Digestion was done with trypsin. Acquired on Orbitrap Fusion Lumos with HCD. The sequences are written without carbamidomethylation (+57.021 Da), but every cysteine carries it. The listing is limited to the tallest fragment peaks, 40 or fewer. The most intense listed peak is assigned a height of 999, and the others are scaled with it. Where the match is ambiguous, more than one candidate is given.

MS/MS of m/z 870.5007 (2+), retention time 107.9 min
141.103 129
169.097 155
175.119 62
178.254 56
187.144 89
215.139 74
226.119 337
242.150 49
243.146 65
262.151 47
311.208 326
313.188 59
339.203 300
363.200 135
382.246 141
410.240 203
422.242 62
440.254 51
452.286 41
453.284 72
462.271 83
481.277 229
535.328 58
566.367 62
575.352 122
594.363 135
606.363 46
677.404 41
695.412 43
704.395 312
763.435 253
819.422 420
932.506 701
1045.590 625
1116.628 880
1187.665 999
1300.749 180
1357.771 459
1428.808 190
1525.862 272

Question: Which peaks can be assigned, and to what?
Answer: 175.119 -> y1 +R; 262.151 -> y2 +S; 363.200 -> y3 +T; 462.271 -> y4 +V; 575.352 -> y5 +L; 704.395 -> y6 +E; 819.422 -> y7 +D; 932.506 -> y8 +L; 1045.590 -> y9 +L; 1116.628 -> y10 +A; 1187.665 -> y11 +A; 1300.749 -> y12 +L; 1357.771 -> y13 +G; 1428.808 -> y14 +A; 1525.862 -> y15 +P; 763.435 -> y15^2; 215.139 -> b2 +LT; 440.254 -> b5 +PAG; 695.412 -> b8 +LAA; 422.242 -> b5-H2O; 535.328 -> b6-H2O; 606.363 -> b7-H2O; 677.404 -> b8-H2O; 187.144 -> a2; 141.103 -> internal-PA-CO; 169.097 -> internal-PA; 226.119 -> internal-PAG; 242.150 -> internal-AGL; 313.188 -> internal-AGLA; 339.203 -> internal-PAGL; 410.240 -> internal-PAGLA; 481.277 -> internal-PAGLAA

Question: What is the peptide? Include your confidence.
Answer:
  LTPAGLAALLDELVTSR - near certain

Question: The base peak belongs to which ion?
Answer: Assignment for m/z 1187.665: y11, i.e. the last 11 residues (AALLDELVTSR), charge 1+.